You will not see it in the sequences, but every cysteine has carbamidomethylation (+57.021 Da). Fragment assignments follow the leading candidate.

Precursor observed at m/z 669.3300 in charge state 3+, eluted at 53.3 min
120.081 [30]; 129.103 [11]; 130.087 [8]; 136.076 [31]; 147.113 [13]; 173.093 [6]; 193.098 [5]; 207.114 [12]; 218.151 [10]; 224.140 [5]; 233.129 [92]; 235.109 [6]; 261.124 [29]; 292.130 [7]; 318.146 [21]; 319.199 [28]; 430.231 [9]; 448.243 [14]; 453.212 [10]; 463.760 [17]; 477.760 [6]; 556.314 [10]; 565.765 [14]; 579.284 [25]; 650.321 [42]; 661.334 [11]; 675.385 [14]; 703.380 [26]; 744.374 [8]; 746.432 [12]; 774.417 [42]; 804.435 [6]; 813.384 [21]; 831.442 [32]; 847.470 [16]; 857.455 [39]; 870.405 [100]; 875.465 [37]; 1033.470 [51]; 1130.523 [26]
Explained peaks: 870.405: y8, 233.129: internal-PY-28, 1033.470: y9, 650.321: y6, 136.076: imm Y, 120.081: imm F, 261.124: internal-PY, 319.199: y3, 1130.523: y10, 579.284: y5, 318.146: internal-PYG, 813.384: y7, 448.243: y4, 565.765: y10^2, 147.113: y1, 207.114: internal-SF-28, 129.103: y1-18, 218.151: y2, 430.231: y4-18, 130.087: y1-17, 292.130: internal-GYA, 235.109: internal-SF, 173.093: internal-AT
Leading candidate: [Acetyl]-LDKASFATPYGYAMETAK [very likely]
Formula: C91H136N20O29S; Theoretical neutral mass: 2004.9503 Da; Precursor error: +8.9 ppm; Explained intensity: 67%; Bonds covered: 10 of 17; Organism: Homo sapiens; Precursor neutral mass: 2004.968 Da

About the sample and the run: The sample originates from Homo sapiens. The digest was prepared with trypsin. The technique used to fragment the peptides was HCD.